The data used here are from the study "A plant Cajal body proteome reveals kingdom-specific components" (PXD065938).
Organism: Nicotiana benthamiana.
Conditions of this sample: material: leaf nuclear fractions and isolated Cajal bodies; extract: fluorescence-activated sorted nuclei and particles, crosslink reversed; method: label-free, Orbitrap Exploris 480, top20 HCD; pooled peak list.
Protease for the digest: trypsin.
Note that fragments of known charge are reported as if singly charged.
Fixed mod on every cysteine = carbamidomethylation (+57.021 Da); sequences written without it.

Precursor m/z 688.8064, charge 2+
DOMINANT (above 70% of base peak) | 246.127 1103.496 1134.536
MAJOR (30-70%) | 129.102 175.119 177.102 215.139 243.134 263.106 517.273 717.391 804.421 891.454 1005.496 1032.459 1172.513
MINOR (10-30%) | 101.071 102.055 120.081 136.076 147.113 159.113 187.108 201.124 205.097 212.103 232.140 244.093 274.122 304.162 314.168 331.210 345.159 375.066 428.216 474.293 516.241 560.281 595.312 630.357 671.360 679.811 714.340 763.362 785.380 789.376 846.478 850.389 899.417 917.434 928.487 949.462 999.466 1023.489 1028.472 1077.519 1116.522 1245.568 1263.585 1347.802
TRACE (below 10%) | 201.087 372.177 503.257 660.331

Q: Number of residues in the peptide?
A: Residue count: 11.

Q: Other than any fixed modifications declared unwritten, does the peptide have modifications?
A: None.

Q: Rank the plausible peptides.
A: CLADQEEDQIR
Estimated confidence: very strong

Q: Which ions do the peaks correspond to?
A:
immonium Q	101.071
immonium E	102.055
y1+	175.119
a2+	246.127
b2+	274.122
b3+	345.159
int(LADQ)	428.216
y5+	660.331
y6+	789.376
y7-H2O+	899.417
y7+	917.434
y8+	1032.459
y9+	1103.496

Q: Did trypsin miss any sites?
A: No.

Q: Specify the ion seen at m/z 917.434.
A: The signal at m/z 917.434 corresponds to y7+, namely the last 7 residues (QEEDQIR), charge 1+.

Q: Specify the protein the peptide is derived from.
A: SWI/SNF complex subunit SWI3D (LOC104213241, A0A1U7V7Q4, Nicotiana sylvestris), residues 821 to 831 (shared; other genes: 2).

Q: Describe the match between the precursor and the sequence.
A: The calculated m/z equals 688.8092; accordingly, the error equals -4.0 ppm.